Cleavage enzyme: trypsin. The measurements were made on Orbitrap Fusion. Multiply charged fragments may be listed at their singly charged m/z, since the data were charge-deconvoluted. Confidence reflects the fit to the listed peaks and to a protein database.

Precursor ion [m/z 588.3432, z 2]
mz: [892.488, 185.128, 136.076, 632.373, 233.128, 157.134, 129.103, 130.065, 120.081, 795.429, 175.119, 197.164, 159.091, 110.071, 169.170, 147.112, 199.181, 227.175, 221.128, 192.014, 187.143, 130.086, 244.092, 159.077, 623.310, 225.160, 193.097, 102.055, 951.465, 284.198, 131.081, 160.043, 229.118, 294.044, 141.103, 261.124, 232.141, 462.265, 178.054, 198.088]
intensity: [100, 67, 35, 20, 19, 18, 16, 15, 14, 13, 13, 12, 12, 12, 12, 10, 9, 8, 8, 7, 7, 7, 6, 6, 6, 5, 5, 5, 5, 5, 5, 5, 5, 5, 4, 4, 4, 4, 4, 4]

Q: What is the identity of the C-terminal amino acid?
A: R, that is, arginine.

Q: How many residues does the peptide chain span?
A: The peptide has 11 residues.

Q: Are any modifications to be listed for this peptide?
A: No modifications to list.

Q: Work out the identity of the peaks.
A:
175.119: y1 +R
462.265: y4 +LSS
632.373: y6 +GL
795.429: y7 +Y
892.488: y8 +P
185.128: b2 +IA
284.198: b3 +V
157.134: a2
199.181: internal LL-CO
227.175: internal LL
233.128: internal PY-CO
261.124: internal PY
136.076: immonium Y

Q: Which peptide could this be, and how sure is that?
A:
  IAVPYGLLSSR - high

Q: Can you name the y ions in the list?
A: y1, y4, y6, y7 and y8.